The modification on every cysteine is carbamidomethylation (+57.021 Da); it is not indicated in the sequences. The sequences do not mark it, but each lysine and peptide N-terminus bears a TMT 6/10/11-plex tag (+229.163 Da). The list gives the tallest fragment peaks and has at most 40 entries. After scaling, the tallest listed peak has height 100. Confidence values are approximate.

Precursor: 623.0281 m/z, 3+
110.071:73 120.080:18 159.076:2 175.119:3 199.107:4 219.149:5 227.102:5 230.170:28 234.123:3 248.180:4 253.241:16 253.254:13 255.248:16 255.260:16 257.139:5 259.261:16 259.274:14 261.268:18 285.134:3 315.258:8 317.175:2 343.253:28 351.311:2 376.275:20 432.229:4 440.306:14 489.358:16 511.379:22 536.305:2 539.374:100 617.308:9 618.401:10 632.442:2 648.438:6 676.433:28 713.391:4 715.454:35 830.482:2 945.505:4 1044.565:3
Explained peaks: 376.275 = y1 +K; 489.358 = y2 +L; 618.401 = y3 +E; 715.454 = y4 +P; 830.482 = y5 +D; 945.505 = y6 +D; 1044.565 = y7 +V; 343.253 = b1 +L; 440.306 = b2 +P; 539.374 = b3 +V; 676.433 = b4 +H; 315.258 = a1; 511.379 = a3; 648.438 = a4; 199.107 = internal PE-CO; 227.102 = internal PE; 257.139 = internal HF-CO; 285.134 = internal HF; 110.071 = Imm-H; 120.080 = Imm-F; 230.170 = tag ion
Sequence: LPVHFVDDPELK - firm, 99%
PTMs: only the fixed ones
Molecular formula: C82[13C]8H141N17[15N]2O23
Theoretical neutral mass: 1866.0657 Da
Error: -1.7 ppm
Intensity explained: 74%
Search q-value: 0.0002
From protein: Ubiquinone biosynthesis protein COQ4 homolog, mitochondrial (MGAL_10B058504, A0A8B6CL39)
Position in protein: 160-171
Taxon: Mytilus galloprovincialis
Order taken from the database: none

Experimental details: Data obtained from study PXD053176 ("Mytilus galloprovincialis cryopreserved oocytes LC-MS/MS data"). In terms of species, the sample is from Mytilus galloprovincialis. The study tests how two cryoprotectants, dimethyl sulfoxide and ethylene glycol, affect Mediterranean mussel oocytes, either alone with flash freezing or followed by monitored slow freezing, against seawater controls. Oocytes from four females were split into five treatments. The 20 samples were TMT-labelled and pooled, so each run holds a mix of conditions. Sample conditions: material: oocytes; multiplexed conditions: seawater control, DMSO 1.5 M, ethylene glycol 1.5 M, each cryoprotectant with flash freezing or monitored slow freezing; fraction: 5. For digestion, trypsin was used. Recorded on LTQ Orbitrap Elite.